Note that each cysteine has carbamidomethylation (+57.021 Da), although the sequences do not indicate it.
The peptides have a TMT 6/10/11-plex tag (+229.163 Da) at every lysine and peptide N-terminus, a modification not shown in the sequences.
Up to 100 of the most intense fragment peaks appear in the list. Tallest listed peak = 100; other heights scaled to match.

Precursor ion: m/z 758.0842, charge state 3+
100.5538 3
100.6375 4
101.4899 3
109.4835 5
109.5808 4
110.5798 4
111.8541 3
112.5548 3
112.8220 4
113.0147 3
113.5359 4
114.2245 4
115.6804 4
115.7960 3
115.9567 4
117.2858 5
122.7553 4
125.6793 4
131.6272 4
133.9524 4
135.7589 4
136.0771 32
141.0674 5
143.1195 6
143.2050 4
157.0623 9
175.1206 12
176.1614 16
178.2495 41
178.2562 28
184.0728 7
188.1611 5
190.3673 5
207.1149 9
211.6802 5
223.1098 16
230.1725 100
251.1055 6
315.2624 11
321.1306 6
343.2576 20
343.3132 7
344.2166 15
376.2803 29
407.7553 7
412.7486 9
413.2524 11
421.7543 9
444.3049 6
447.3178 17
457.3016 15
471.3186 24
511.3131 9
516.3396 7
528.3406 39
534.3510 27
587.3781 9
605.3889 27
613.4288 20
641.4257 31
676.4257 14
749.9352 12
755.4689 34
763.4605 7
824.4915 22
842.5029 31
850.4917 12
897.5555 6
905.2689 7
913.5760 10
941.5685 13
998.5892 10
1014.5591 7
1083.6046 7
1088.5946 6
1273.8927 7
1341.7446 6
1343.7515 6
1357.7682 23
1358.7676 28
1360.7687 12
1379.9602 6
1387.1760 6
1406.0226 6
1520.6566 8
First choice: IQGINSVGSSSYSSAASAK 0.99
Formula: C91[13C]8H164N24[15N]2O34 | Calculated mass: 2271.2112 Da | Precursor mass error: +8.6 ppm | Matched intensity: 55% | Backbone bonds with an ion: 15 of 18 | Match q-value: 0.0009 | Protein match: Putative cell wall binding repeat 2-containing protein (Dhaf_4482, B8FWI5) | Species: Desulfitobacterium hafniense | Stretches of unproven order: S9-Y12
Fragment annotation: Imm-Y at 136.0771 | int SY-CO at 223.1098 | intact tag at 230.1725 | int SY at 251.1055 | a1 at 315.2624 | b1 at 343.2576 | y1 at 376.2803 | y2 at 447.3178 | b2 at 471.3186 | b3-NH3 at 511.3131 | y3-H2O at 516.3396 | b3 at 528.3406 | y3 at 534.3510 | y4-H2O at 587.3781 | y4 at 605.3889 | a4 at 613.4288 | b4 at 641.4257 | y5 at 676.4257 | b5 at 755.4689 | y6 at 763.4605 | b6-H2O at 824.4915 | b6 at 842.5029 | y7 at 850.4917 | a7 at 913.5760 | b7 at 941.5685 | b8 at 998.5892

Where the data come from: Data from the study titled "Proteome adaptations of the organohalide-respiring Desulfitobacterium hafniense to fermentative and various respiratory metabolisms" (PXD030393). This sample is of Desulfitobacterium hafniense DCB-2 origin. Experimental condition: strain: DCB-2; material: cells; extract: OFF-Gel peptide fraction; fraction: 12. The digesting enzyme was trypsin. The fragmentation method was HCD, and the measurements were made on Orbitrap Fusion Lumos.